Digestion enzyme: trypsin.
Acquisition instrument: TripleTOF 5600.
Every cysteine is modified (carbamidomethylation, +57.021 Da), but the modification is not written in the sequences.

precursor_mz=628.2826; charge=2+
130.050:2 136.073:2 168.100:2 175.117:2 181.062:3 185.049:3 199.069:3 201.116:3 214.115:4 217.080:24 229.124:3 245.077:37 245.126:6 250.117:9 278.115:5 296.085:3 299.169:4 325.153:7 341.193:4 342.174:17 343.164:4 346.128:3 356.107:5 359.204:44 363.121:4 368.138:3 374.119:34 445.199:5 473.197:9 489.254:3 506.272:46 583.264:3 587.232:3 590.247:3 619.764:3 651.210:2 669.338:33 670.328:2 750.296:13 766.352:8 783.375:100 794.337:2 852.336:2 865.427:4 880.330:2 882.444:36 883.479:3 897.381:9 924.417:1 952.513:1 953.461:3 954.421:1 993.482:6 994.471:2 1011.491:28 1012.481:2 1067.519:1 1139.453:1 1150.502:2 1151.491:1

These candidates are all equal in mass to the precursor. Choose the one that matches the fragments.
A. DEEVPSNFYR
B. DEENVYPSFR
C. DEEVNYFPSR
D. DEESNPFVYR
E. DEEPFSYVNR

C, i.e. DEEVNYFPSR. b and y ions matched in the spectrum: 7 for A, 9 for B, 11 for C, 6 for D and 5 for E.

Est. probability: 99%
Fragment ions: 136.073 -> Y immonium; 175.117 -> y1; 217.080 -> a2; 245.077 -> b2; 245.126 -> y2-NH3; 250.117 -> internal-NY-CO; 278.115 -> internal-NY; 325.153 -> internal-EVN-H2O; 341.193 -> y3-H2O; 342.174 -> y3-NH3; 343.164 -> internal-EVN; 346.128 -> a3; 356.107 -> b3-H2O; 359.204 -> y3; 374.119 -> b3; 506.272 -> y4; 587.232 -> b5; 619.764 -> parent-NH3++; 669.338 -> y5; 750.296 -> b6; 766.352 -> y6-NH3; 783.375 -> y6; 865.427 -> y7-NH3; 880.330 -> b7-NH3; 882.444 -> y7; 993.482 -> y8-H2O; 994.471 -> y8-NH3; 1011.491 -> y8